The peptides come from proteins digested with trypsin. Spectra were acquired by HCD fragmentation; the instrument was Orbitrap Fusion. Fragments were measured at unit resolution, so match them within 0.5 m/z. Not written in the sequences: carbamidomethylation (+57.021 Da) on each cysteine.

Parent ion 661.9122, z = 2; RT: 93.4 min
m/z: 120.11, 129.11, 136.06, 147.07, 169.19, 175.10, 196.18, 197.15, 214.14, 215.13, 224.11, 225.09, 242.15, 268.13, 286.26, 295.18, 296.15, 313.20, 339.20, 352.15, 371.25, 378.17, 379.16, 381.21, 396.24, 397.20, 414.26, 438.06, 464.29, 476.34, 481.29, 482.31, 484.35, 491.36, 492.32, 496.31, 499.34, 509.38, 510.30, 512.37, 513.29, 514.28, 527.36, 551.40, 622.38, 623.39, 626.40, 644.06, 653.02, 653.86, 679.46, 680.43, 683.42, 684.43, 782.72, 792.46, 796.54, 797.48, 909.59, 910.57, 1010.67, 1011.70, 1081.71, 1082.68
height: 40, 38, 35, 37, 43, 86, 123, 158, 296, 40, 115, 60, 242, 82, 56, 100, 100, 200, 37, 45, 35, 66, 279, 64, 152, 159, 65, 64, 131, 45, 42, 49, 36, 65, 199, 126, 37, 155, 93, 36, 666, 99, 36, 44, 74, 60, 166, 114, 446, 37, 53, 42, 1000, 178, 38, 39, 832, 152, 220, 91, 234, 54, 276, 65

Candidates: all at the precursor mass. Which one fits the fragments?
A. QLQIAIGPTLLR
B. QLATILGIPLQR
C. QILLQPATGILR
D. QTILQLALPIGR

B, QLATILGIPLQR. The b and y ion matches total 3 for A, 12 for B, 4 for C and 2 for D.

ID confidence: almost certain
Marked peaks: 175.10 y1, 214.14 a2, 224.11 b2-H2O, 242.15 b2, 295.18 b3-H2O, 313.20 b3, 396.24 b4-H2O, 397.20 b4-NH3, 414.26 b4, 496.31 y4-NH3, 499.34 a5, 509.38 b5-H2O, 513.29 y4, 514.28 y4 M+1, 527.36 b5, 622.38 b6-H2O, 626.40 y5, 653.02 precursor-H2O++, 679.46 b7-H2O, 683.42 y6, 684.43 y6 M+1, 792.46 b8-H2O, 796.54 y7, 797.48 y7 M+1, 909.59 y8, 910.57 y8 M+1, 1010.67 y9, 1011.70 y9 M+1, 1081.71 y10, 1082.68 y10 M+1